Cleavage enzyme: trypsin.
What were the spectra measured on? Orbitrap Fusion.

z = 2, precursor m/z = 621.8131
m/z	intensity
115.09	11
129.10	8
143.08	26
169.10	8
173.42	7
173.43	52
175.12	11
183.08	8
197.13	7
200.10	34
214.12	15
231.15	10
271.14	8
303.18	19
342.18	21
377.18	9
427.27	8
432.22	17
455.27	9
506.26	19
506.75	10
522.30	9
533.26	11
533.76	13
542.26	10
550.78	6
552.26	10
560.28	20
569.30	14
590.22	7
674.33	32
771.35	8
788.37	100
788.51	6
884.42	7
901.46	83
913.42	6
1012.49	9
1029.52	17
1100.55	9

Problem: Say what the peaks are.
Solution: [(175.12, "y1"), (303.18, "y2"), (432.22, "y3"), (560.28, "y4"), (674.33, "y5"), (788.37, "y6"), (901.46, "y7"), (1029.52, "y8"), (1100.55, "y9"), (550.78, "y9++"), (143.08, "b2"), (214.12, "b3"), (342.18, "b4"), (455.27, "b5"), (569.30, "b6"), (542.26, "y4-H2O"), (771.35, "y6-NH3"), (884.42, "y7-NH3"), (1012.49, "y8-NH3"), (506.26, "y8-H2O++"), (506.75, "y8-NH3++"), (115.09, "a2"), (427.27, "a5"), (200.10, "int AQ"), (271.14, "int AAQ")]

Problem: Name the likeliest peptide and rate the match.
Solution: AAAQLNNQEQR
Probability correct: 99%
Other candidates: none found

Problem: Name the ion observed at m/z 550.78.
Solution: The peak at m/z 550.78 comes from y9++, that is, the last 9 residues (AQLNNQEQR), charge 2+.

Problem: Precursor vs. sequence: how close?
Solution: Error +0.3 ppm vs. calculated m/z 621.8129.

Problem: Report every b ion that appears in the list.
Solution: b2, b3, b4, b5 and b6.